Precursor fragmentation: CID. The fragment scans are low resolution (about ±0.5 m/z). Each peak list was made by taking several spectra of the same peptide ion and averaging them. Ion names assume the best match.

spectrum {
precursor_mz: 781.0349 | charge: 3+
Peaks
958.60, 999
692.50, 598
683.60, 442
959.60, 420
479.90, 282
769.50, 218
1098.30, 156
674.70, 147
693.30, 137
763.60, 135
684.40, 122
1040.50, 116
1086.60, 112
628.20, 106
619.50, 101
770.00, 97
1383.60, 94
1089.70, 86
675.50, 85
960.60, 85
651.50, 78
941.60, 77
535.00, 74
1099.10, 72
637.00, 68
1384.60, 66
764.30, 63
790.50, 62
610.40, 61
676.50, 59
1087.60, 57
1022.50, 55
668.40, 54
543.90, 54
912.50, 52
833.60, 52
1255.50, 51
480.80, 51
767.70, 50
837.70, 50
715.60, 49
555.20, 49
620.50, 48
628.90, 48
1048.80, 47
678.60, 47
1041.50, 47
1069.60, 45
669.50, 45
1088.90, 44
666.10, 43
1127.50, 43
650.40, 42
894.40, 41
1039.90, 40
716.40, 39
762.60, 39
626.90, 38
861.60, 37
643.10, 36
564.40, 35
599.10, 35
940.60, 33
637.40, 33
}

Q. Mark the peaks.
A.
ion	m/z
y7	790.50
y8	861.60
y9	958.60
y9++	479.90
y10	1086.60
y10++	543.90
y13++	715.60
y15++	837.70
b5	555.20
b6	668.40
b8	912.50
b9	1040.50
b10	1127.50
b10++	564.40
b11	1255.50
b11++	628.20
b12	1383.60
b12++	692.50
b15++	833.60
y9-H2O	940.60
b6-H2O	650.40
b9-H2O	1022.50
b11-H2O++	619.50
b12-H2O++	683.60
y9 13C	959.60
b9 13C	1041.50
y10 13C	1087.60
b12 13C	1384.60

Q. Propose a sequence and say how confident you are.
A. ESHNSIDEQSQQPANTDTLVK
Confidence: secure, 99%
Alternative assignments: n/a

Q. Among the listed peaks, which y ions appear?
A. y7, y8, y9, y10, y13 and y15.

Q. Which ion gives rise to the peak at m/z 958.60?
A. It is y9 at m/z 958.60: the last 9 residues (PANTDTLVK), charge 1+.

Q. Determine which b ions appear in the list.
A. b5, b6, b8, b9, b10, b11, b12 and b15.

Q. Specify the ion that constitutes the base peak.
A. Ion y9 is the peak at m/z 958.60: the last 9 residues (PANTDTLVK), charge 1+.